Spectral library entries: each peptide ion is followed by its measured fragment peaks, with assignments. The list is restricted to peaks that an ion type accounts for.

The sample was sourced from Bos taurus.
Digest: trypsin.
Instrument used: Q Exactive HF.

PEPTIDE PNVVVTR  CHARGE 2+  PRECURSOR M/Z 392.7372
70.066 1000 imm P
212.103 505 b2
474.303 348 y4
573.372 302 y5
375.235 300 y3
687.413 274 y6
72.081 141 imm V
311.170 112 b3
184.107 101 a2
276.167 89 y2
175.118 79 y1
How sure: high

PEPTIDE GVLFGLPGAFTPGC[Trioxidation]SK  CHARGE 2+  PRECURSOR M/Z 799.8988
539.213 1000 y5
1012.438 220 y10
234.145 204 y2
640.260 187 y6
270.181 159 b3
559.361 111 a6
385.138 109 y3
147.113 102 y1
446.277 94 a5
318.181 74 internal-LFG
474.267 72 b5
129.102 66 a2
120.081 66 imm F
393.108 54 internal-PGC[Trioxidation]S
569.344 54 b6-H2O
994.432 51 y10-H2O
442.161 51 y4
157.098 50 b2
587.358 46 b6
233.164 39 internal-LF-CO
130.086 38 y1-NH3
261.161 33 internal-LF
521.203 29 y5-H2O
373.187 28 internal-PGAF
226.118 25 internal-PGA
How sure: fairly high

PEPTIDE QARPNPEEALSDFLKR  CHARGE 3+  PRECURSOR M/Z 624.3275
765.424 1000 y6
567.300 534 b5
993.473 397 b9
878.502 374 y7
461.726 371 b8++
1078.575 358 y9
550.273 330 b5-NH3
452.717 315 b8-H2O++
175.119 285 y1
949.543 278 y8
563.365 276 y4
383.210 247 y6++
678.390 244 y5
793.388 240 b7
497.239 209 b9++
618.323 209 precursor-H2O+++
388.194 193 b7-H2O++
397.202 191 b7++
173.128 189 internal-LS-CO
922.431 187 b8
201.124 134 internal-LS
416.297 119 y3
282.185 109 y4++
488.234 103 b9-H2O++
356.146 101 internal-PEE
227.103 93 internal-PE
747.406 92 y6-H2O
1106.557 89 b10
157.134 84 internal-AL-CO
976.453 81 b9-NH3
185.130 78 internal-AL
How sure: high

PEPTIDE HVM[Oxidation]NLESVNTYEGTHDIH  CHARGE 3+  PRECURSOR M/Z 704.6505
809.362 1000 b7-H2O
156.076 937 y1
808.359 838 y7
971.426 802 y8
740.338 761 b6
827.372 758 b7
679.315 709 y6
571.272 690 b10++
922.394 646 b16++
269.161 637 y2
1040.478 473 b9
237.134 464 b2
486.220 397 y8++
790.353 376 y7-H2O
611.294 371 b5
384.177 362 b3
How sure: high